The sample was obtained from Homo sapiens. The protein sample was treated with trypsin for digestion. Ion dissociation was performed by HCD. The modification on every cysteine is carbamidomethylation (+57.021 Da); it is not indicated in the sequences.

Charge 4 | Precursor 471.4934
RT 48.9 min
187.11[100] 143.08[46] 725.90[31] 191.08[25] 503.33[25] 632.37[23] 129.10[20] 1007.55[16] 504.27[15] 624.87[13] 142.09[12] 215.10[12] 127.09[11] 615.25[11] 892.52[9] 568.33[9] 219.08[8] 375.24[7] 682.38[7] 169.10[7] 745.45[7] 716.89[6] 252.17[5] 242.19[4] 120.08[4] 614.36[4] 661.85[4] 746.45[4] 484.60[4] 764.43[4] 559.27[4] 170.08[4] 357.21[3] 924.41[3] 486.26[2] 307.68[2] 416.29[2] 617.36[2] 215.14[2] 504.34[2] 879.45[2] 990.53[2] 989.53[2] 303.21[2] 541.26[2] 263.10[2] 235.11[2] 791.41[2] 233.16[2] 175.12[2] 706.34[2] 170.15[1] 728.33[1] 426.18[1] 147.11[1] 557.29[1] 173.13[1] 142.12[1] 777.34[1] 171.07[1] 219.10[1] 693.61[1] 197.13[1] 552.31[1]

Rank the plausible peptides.
DVSMSDLKDFLESIRK [very high, 99%]

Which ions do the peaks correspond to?
imm F	120.08
y1-H2O	129.10
y1	147.11
a2	187.11
internal-SM-CO	191.08
b2	215.10
internal-SM	219.08
internal-DF-CO	235.11
internal-LK	242.19
y4²⁺	252.17
internal-DF	263.10
y2	303.21
y5-H2O²⁺	307.68
internal-DLK	357.21
y3	416.29
internal-ESIR	486.26
y4	503.33
y8²⁺	504.27
y9²⁺	568.33
y5-H2O	614.36
y10²⁺	624.87
y5	632.37
y11²⁺	682.38
y12-H2O²⁺	716.89
y12²⁺	725.90
y6	745.45
y13²⁺	791.41
y7	892.52
y8-H2O	989.53
y8-NH3	990.53
y8	1007.55

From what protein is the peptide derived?
Exocyst complex component 6B (EXOC6B, Q9Y2D4), residues 196 to 211.

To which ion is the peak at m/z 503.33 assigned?
m/z 503.33 is y4: the last 4 residues (SIRK), charge 1+.

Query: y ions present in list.
y1, y2, y3, y4, y5, y6, y7, y8, y9, y10, y11, y12 and y13.

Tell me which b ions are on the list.
b2.